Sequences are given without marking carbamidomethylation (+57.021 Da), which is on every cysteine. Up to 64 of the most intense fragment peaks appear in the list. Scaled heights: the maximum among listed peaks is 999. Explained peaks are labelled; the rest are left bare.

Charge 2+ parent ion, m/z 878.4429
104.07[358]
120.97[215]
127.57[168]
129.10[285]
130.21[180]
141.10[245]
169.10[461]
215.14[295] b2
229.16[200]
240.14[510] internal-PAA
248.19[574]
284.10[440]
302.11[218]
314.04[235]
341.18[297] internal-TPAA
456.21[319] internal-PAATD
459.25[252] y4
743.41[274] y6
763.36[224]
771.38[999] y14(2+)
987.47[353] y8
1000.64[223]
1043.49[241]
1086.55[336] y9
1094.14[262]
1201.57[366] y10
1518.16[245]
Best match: LTPAATDVEDQRPTIE (high, 90%)
Molecular formula: C74H122N20O29
Theoretical neutral mass: 1754.8687 Da
Error: +1.5 ppm
Intensity explained: 46%
Cleavages seen: 6 of 15
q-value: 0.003
Source protein: S1 motif domain-containing protein (AXG93_4685s1050, A0A176WMU3)
Location: 42-57
Taxon: Marchantia polymorpha
Precursor neutral mass: 1754.871 Da
Residues the ladder does not order: L1-T2, P3-T6, E9-D10, Q11-R12, P13-E16

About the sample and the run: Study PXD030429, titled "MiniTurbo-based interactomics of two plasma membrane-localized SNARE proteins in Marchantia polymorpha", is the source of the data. Sampled organism(s): Marchantia polymorpha. Enzyme: trypsin. Spectra from Q Exactive, fragmentation method HCD.